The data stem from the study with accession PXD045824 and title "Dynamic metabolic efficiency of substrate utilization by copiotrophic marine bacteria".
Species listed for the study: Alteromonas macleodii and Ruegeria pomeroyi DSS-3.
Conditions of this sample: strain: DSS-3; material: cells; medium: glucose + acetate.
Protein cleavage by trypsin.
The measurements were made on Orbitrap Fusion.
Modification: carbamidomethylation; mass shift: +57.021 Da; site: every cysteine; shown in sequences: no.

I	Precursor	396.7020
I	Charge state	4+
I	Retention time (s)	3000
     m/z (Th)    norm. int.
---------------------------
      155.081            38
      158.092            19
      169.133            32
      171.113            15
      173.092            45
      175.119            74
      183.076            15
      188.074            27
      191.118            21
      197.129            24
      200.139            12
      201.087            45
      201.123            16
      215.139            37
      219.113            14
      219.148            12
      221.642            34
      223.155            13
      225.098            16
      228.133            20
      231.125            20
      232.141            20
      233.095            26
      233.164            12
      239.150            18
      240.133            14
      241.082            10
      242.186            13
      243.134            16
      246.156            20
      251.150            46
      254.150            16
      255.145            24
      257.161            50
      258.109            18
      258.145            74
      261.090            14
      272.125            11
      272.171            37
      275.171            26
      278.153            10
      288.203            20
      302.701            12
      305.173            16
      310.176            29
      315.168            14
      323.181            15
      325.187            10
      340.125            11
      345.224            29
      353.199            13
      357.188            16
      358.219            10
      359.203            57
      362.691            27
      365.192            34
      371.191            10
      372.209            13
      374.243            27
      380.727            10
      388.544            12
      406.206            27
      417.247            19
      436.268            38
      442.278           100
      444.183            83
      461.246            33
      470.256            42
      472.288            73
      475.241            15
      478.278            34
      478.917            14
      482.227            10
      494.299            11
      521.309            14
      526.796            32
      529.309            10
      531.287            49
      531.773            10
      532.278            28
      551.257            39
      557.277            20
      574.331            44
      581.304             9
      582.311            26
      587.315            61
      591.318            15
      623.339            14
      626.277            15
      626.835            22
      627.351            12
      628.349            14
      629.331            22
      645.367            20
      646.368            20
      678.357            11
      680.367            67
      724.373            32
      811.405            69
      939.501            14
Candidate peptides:
#1 MEAAELKSHDLSPR, probability 99%
Precursor error: +1.0 ppm | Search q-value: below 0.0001 | Protein match: Adenylyl-sulfate kinase (sat, Q5LV02) | Measured neutral mass: 1582.779 Da | Residues the ladder does not order: M1-E2
Assigned peaks: y1 = 175.119; y2 = 272.171; y3 = 359.203; y4 = 472.288; y5 = 587.315; y6 = 724.373; y6++ = 362.691; y7 = 811.405; y7++ = 406.206; y8 = 939.501; y8++ = 470.256; y9++ = 526.796; y10++ = 591.318; y11++ = 626.835; b2 = 261.090; y1-NH3 = 158.092; y2-NH3 = 255.145; y4-NH3++ = 228.133; y8-H2O++ = 461.246; y10-H2O++ = 582.311; a2 = 233.095; int EAA = 272.125; int SHD = 340.125